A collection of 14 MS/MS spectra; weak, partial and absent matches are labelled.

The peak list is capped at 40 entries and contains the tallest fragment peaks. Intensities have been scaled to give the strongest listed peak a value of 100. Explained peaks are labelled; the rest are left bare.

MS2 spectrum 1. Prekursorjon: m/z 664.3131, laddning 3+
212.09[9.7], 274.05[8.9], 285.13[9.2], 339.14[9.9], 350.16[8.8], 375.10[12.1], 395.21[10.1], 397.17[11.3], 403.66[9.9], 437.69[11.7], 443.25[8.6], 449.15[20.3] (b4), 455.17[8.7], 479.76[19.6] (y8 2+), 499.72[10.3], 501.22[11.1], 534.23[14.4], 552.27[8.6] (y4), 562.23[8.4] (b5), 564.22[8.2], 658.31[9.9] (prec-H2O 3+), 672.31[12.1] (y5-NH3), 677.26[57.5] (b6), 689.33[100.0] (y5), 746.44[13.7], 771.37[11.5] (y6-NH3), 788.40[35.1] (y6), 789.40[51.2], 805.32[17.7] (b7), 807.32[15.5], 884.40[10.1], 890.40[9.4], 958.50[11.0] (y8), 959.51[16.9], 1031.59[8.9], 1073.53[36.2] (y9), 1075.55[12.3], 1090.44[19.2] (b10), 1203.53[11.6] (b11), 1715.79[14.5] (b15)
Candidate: M(ox)N(-nh3)GFIDQIDGIVHFETR
Probability correct: 0.70

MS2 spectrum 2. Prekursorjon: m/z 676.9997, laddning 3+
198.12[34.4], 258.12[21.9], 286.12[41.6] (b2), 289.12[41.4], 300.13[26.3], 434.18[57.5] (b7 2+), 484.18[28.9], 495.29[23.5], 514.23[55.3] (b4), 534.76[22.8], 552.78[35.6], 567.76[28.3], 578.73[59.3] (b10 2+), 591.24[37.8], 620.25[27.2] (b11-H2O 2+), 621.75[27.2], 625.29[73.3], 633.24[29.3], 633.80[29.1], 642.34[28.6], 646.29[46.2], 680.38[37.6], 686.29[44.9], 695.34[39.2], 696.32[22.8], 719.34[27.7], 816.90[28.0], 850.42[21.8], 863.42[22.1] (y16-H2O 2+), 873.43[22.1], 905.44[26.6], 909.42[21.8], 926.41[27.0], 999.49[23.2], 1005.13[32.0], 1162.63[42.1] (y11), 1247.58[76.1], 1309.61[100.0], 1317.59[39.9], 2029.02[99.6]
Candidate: (+26)-VC(cam)IDSEHSSDTLLATLNK
Probability correct: 0.40

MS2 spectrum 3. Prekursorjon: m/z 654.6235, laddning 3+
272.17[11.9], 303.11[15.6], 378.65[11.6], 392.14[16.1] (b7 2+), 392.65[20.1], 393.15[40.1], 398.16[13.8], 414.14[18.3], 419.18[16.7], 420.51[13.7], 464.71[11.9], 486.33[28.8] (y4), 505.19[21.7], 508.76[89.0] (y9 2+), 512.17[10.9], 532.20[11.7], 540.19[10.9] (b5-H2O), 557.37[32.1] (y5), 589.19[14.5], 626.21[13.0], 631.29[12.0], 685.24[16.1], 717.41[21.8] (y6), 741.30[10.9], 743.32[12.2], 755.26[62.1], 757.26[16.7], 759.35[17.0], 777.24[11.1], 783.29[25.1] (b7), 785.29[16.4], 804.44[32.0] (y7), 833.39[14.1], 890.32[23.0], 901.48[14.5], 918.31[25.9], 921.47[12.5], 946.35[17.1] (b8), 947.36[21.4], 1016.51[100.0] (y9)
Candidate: MAHAM(ox)NE(-h2o)YPDSC(cam)AVLVR
Probability correct: 0.20
Other contenders: M(ox)AHAMNE(-h2o)YPDSC(cam)AVLVR (confidence 0.15)
Same sequence; the site is what is uncertain.

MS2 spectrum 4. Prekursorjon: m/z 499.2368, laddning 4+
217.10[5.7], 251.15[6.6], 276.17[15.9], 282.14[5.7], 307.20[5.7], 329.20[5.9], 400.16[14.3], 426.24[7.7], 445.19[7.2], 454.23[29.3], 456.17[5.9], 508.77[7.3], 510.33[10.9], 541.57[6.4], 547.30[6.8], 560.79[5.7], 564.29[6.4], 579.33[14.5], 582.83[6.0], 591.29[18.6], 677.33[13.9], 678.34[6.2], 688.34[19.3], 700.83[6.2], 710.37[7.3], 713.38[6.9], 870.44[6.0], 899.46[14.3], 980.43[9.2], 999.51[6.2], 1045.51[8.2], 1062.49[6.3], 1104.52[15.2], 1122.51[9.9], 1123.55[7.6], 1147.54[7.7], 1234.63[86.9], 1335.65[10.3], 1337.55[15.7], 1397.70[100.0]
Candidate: no peptide assigned

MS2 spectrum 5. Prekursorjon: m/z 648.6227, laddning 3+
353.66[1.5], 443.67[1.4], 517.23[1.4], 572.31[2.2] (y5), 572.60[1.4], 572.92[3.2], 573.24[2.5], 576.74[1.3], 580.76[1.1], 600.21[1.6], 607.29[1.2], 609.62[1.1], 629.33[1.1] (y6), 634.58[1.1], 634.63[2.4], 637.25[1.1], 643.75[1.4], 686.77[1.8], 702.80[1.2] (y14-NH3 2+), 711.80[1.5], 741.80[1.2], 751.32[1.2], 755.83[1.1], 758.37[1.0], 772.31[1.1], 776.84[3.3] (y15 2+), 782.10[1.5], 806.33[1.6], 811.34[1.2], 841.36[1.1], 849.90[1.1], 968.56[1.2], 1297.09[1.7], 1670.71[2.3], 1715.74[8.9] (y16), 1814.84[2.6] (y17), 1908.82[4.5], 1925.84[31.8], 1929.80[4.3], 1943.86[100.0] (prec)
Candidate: EVYMGNVIQGGEGQAPTR + a calcium ion in place of two protons (+37.947 Da) (site open)
Probability correct: 0.40

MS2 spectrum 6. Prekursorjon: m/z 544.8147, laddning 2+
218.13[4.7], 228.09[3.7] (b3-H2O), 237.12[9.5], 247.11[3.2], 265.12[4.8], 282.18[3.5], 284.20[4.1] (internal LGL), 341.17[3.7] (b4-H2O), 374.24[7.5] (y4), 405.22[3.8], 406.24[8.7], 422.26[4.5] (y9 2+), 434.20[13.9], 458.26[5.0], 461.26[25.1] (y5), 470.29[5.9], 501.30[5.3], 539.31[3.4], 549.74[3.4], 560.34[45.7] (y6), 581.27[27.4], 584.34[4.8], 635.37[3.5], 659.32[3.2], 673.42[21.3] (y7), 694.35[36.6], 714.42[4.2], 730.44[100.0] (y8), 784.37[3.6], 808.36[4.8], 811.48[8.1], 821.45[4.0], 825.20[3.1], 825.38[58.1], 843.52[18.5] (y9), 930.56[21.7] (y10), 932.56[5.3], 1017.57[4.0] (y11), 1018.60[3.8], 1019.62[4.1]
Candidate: ASSLGLVSLGGK
Probability correct: 0.99
Share of listed intensity explained: 51%
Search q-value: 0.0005
Protein match: Serpin H1 (Serpinh1, P19324)

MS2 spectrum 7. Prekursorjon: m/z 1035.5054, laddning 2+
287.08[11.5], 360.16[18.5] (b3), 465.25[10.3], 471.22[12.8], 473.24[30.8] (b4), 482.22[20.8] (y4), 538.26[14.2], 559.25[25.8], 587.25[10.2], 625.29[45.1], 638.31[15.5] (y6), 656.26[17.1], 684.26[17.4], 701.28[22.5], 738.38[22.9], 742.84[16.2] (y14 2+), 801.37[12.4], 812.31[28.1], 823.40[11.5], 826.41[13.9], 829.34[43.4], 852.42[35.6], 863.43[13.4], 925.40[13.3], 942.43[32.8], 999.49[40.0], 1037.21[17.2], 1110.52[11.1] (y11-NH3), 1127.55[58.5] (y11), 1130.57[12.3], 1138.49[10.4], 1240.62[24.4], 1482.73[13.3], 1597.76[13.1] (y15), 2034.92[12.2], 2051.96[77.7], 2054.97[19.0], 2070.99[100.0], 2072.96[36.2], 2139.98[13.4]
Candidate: DMIILPEMVGSM(ox)VGVYN(deam)GK
Probability correct: 0.60
Other contenders: DMIILPEM(ox)VGSMVGVYN(deam)GK (confidence 0.05)
Same sequence; the site is what is uncertain.

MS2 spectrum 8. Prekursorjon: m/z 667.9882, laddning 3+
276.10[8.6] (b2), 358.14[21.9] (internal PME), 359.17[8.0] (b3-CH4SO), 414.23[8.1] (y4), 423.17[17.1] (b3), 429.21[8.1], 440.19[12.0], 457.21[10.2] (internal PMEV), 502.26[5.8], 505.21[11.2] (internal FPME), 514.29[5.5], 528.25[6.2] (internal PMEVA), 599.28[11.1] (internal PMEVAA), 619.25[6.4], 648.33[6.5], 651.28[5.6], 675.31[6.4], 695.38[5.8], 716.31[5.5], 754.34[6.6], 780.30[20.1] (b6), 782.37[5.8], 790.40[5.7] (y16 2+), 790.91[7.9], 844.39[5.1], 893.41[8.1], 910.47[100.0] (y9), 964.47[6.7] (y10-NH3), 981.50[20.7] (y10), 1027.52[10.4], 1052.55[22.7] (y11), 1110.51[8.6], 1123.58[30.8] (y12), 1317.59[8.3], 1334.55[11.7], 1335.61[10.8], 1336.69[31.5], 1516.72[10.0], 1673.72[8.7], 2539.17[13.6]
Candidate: M(ox)QFPMEVAAAP(ox)GRP(ox)GPP(ox)GK
Probability correct: 0.35

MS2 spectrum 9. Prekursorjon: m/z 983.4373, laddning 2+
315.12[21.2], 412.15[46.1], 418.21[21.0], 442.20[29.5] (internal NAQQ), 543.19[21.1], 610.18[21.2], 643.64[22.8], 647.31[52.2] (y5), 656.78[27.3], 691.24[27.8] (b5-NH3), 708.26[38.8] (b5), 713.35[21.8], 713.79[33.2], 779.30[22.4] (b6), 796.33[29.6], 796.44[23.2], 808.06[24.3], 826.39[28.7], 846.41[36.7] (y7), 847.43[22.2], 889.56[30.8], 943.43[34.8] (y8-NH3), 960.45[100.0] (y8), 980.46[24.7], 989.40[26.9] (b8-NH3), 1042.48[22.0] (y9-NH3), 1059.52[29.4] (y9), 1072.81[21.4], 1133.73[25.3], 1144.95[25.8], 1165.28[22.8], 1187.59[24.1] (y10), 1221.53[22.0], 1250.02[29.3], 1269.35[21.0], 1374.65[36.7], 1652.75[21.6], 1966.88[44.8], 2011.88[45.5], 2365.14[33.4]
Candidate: EWNYDAQVNAQQWADK
Probability correct: 0.90
Share of listed intensity explained: 37%
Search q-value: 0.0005
Protein match: Cysteine-rich secretory protein 1 (Crisp1, Q03401)

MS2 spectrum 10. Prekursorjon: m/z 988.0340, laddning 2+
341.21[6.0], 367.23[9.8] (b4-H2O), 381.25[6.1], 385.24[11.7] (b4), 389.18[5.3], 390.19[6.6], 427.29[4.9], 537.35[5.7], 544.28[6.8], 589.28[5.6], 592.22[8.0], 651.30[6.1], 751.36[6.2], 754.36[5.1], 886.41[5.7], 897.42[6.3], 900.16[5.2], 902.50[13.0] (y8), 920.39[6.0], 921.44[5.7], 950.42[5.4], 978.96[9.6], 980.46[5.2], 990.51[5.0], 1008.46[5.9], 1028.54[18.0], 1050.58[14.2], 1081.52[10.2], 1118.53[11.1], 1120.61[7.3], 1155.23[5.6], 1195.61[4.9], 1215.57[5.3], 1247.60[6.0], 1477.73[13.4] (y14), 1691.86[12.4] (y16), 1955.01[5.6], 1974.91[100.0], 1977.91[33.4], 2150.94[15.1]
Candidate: ALVTLGN(deam)NAAFSTNQAIIR
Probability correct: 0.50
Other contenders: ALVTLGNN(deam)AAFSTNQAIIR (confidence 0.35)
Same sequence; the site is what is uncertain.
Protein match: Armadillo repeat-containing protein 10 (Armc10, Q9D0L7)

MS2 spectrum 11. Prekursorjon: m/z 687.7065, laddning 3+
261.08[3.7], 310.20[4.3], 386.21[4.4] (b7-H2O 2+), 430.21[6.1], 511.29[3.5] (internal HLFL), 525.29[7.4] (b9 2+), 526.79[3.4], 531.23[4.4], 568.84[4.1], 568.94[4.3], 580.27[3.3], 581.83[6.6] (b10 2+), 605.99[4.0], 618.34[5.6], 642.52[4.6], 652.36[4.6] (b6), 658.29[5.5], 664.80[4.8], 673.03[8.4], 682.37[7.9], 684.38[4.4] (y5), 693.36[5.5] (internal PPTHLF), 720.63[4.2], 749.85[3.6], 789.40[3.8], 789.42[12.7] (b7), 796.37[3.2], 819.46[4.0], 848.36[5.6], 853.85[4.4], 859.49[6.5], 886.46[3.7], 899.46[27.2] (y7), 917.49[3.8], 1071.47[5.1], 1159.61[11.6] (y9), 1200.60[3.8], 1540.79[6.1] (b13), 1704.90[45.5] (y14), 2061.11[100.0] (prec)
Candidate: N(deam)LKPPTHLFLTNYNLFK
Probability correct: 0.90
Share of listed intensity explained: 66%
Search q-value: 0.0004
Protein match: Serine (or cysteine) peptidase inhibitor, clade A (alpha-1 antiproteinase, antitrypsin), member 16 (Serpina16, D3Z660)

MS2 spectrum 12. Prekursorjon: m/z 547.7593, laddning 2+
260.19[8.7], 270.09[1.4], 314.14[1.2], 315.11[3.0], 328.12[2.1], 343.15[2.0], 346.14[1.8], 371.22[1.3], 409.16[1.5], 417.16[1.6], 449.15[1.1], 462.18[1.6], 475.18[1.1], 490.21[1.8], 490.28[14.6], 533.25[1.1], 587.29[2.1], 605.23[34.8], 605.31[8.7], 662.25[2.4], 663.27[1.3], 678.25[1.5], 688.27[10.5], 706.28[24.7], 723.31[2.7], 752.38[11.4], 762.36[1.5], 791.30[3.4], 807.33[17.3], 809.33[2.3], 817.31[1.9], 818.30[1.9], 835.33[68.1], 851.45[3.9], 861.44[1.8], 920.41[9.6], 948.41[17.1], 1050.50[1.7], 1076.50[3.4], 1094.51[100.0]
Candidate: none found

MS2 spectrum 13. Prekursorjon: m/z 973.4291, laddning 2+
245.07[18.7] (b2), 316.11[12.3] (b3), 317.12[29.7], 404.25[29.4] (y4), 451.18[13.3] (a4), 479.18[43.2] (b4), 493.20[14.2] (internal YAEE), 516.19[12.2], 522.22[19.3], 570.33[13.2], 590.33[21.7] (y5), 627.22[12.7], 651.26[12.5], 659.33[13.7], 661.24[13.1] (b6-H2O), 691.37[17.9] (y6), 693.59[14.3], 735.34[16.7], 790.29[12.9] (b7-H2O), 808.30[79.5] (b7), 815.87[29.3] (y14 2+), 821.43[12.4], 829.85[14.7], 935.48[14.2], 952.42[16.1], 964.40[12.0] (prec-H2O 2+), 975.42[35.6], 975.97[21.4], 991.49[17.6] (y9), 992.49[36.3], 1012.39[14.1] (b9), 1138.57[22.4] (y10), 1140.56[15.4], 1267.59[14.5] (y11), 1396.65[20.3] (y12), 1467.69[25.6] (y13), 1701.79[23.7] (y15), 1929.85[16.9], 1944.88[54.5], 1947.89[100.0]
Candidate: DEAYAEEFGNETWGVTK
Probability correct: 0.99
Share of listed intensity explained: 49%
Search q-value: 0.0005
Protein match: Calreticulin (Calr, P14211)

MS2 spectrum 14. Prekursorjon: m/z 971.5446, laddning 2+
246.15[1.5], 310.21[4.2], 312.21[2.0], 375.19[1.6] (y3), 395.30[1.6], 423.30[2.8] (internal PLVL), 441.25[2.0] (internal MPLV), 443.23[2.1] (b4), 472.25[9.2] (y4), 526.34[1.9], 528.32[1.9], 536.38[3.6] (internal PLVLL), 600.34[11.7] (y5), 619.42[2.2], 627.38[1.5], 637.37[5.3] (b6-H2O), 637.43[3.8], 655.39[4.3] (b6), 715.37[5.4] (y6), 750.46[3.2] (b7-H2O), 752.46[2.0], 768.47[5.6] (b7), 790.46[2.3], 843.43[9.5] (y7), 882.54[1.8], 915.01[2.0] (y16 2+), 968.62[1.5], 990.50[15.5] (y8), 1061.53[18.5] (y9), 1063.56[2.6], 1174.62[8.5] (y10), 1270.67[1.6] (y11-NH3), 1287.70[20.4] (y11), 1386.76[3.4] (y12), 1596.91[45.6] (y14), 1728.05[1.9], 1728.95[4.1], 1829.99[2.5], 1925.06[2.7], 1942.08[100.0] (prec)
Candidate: ITMPLVLLAFQDKPEAR
Probability correct: 0.99
Share of listed intensity explained: 87%
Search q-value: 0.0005
Protein match: Serine (or cysteine) peptidase inhibitor, clade A (alpha-1 antiproteinase, antitrypsin), member 16 (Serpina16, D3Z660)

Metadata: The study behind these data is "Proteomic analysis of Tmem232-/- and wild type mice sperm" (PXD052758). The sample was sourced from Mus musculus. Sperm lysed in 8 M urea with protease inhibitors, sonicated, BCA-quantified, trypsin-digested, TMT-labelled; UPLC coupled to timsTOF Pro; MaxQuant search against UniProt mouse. Proteins were digested with trypsin. The experiment used timsTOF Pro as its mass spectrometer. Processing: isotope clusters collapsed and converted to charge 1; other peaks left as measured.